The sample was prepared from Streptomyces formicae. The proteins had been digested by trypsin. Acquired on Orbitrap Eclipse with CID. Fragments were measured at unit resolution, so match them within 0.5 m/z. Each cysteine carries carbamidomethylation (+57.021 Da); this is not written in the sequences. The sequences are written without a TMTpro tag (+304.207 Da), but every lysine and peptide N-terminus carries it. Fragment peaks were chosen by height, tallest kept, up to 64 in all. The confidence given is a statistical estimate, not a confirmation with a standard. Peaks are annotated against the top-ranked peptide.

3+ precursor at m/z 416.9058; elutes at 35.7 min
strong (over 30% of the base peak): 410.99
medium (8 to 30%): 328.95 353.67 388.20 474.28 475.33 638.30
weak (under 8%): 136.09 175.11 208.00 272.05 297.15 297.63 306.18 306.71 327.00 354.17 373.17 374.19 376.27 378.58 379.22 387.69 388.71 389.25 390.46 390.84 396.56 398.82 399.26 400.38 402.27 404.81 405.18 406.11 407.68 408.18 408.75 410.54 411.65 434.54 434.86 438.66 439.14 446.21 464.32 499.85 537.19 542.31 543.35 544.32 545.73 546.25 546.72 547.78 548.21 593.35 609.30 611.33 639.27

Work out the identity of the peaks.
{"y5++": 306.18, "y3": 373.17, "b1": 376.27, "y6++": 387.69, "p-H2O+++": 410.99, "y4": 474.28, "y5": 611.33, "b3": 638.30, "b3 13C": 639.27}

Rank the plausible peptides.
AVYHTTPR 0.99

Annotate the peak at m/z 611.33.
At m/z 611.33 the ion is y5, which denotes the last 5 residues (HTTPR), charge 1+.

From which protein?
Glutamine synthetase family protein (KY5_2596, A0A291Q867), residues 65 to 72.

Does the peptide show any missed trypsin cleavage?
None were missed.

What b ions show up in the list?
b1 and b3.